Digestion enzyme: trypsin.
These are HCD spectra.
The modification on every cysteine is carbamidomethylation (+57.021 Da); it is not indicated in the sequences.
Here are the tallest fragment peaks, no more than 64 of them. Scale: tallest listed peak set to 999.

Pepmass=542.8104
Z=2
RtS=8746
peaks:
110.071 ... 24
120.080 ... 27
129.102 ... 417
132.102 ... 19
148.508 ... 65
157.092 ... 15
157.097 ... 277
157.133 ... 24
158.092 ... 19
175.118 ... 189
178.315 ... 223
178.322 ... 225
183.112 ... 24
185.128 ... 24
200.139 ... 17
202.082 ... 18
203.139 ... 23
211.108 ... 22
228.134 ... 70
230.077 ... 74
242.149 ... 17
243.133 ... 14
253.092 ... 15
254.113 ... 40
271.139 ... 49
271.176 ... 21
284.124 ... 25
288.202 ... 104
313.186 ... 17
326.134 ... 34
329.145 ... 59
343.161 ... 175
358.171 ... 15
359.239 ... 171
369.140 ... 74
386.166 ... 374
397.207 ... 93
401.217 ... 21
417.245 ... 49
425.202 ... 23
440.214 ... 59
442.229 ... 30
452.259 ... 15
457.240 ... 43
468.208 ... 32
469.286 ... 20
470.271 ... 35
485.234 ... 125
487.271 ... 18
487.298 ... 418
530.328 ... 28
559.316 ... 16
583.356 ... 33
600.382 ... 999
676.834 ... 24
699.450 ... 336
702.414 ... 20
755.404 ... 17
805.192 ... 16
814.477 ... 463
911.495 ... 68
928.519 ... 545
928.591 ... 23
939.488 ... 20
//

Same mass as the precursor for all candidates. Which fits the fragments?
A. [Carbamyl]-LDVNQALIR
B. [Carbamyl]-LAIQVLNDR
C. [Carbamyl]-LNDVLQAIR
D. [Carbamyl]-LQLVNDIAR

C, which is [Carbamyl]-LNDVLQAIR.

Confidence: 85%
Ion assignments: 129.102 is a1, 157.097 is b1, 157.133 is internal AI-CO, 158.092 is y1-NH3, 175.118 is y1, 185.128 is internal AI, 202.082 is internal ND-CO, 230.077 is internal ND, 242.149 is internal LQ, 254.113 is b2-NH3, 271.139 is b2, 271.176 is y2-NH3, 288.202 is y2, 313.186 is internal LQA, 329.145 is internal NDV, 358.171 is a3, 359.239 is y3, 369.140 is b3-NH3, 386.166 is b3, 442.229 is internal NDVL, 457.240 is a4, 468.208 is b4-NH3, 469.286 is y4-H2O, 470.271 is y4-NH3, 485.234 is b4, 487.298 is y4, 583.356 is y5-NH3, 600.382 is y5, 699.450 is y6, 814.477 is y7, 911.495 is y8-NH3, 928.519 is y8